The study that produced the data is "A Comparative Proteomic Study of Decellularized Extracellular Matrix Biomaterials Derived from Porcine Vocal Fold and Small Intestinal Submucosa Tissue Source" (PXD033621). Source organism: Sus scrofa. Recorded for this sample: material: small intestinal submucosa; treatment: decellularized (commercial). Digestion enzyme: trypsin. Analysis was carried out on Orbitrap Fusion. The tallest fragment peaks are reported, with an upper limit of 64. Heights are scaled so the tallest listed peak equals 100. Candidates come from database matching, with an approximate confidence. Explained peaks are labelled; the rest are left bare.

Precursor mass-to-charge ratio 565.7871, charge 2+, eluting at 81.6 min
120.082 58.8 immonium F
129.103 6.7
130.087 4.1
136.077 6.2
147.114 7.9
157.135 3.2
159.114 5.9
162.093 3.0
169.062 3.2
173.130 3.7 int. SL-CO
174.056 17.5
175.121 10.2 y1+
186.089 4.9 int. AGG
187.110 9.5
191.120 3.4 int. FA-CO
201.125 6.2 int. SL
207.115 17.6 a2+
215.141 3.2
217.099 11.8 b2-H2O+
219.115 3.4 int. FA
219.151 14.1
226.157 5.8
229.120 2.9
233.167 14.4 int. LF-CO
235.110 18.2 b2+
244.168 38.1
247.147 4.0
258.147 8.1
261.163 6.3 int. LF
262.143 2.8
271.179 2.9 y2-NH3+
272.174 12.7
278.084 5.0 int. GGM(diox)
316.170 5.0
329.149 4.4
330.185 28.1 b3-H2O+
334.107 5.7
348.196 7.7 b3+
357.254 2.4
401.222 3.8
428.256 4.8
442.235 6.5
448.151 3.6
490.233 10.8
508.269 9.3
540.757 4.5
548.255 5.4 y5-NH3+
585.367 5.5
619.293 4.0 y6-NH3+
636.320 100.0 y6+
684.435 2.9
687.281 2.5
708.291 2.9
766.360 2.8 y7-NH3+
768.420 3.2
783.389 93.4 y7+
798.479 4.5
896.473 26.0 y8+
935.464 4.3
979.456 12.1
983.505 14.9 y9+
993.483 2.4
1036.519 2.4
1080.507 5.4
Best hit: FSLFAGGM(diox)LR, fairly high
PTMs: dioxidation on M8
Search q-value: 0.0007
Taxon: Sus scrofa